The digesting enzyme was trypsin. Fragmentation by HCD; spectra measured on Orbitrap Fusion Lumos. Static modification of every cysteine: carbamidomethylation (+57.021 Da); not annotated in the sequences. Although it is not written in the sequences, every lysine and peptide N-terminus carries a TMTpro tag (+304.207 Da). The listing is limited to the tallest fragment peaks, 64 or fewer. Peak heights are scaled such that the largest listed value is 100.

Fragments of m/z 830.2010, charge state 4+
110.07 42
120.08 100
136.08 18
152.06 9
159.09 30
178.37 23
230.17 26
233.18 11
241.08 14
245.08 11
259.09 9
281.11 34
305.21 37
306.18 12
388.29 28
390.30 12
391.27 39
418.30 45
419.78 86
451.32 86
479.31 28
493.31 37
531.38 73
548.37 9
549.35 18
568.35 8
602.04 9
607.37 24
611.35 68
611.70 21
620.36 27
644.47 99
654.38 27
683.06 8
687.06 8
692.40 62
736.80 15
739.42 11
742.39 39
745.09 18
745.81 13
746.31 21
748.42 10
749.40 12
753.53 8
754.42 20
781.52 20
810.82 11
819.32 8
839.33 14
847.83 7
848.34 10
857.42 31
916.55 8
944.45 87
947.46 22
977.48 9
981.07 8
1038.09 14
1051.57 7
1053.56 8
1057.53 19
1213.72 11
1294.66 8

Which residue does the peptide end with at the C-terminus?
That is lysine (K).

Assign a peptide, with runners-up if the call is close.
IIIHGFIDKGEENWLSDMCK
Match probability: 0.99

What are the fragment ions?
451.32 y1, 611.35 y2, 306.18 y2^2, 742.39 y3, 857.42 y4, 944.45 y5, 1057.53 y6, 418.30 b1, 531.38 b2, 644.47 b3, 781.52 b4, 391.27 b4^2, 419.78 b5^2, 493.31 b6^2, 1213.72 b8, 607.37 b8^2, 549.35 b9^3, 568.35 b10^3, 916.55 b11^2, 981.07 b12^2, 654.38 b12^3, 1038.09 b13^2, 692.40 b13^3, 754.42 b14^3, 390.30 a1, 753.53 a4, 241.08 int EE-18, 259.09 int EE, 748.42 int KGEE, 110.07 H immonium, 120.08 F immonium, 159.09 W immonium, 305.21 tag ion

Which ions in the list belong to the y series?
y1, y2, y3, y4, y5 and y6.

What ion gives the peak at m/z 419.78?
m/z 419.78 represents b5^2, namely the first 5 residues (IIIHG), charge 2+.

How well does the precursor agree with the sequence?
The theoretical value, m/z 830.2015, yields a relative error of -0.6 ppm.